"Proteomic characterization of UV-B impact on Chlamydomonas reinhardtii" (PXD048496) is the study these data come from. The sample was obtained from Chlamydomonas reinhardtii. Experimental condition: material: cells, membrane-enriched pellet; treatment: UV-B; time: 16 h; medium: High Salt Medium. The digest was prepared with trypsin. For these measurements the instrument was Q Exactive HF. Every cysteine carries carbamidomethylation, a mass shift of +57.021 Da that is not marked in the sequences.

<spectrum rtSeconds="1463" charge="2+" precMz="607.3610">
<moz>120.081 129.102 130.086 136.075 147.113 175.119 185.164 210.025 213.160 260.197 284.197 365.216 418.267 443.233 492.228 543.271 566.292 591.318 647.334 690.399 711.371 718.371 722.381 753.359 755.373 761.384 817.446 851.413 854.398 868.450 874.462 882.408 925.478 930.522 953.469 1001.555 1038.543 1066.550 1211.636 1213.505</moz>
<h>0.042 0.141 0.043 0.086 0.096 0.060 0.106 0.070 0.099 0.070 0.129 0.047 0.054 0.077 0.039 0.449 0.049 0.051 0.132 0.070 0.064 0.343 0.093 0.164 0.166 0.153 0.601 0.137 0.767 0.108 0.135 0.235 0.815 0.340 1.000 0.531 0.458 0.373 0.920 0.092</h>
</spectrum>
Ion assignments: [(147.11, "y1 +K"), (418.27, "y4 +ATV"), (647.33, "y6 +ND"), (718.37, "y7 +A"), (817.45, "y8 +V"), (930.52, "y9 +I"), (1001.56, "y10 +A"), (213.16, "b2 +LV"), (284.20, "b3 +A"), (129.10, "y1-H2O"), (130.09, "y1-NH3"), (185.16, "a2")]
Putative peptide: LVAIVANDATVK
Confidence: 0.99
Modifications: none
Calculated mass: 1212.7078 Da
Error: -0.3 ppm
Share of listed intensity explained: 28%
Species: Chlamydomonas reinhardtii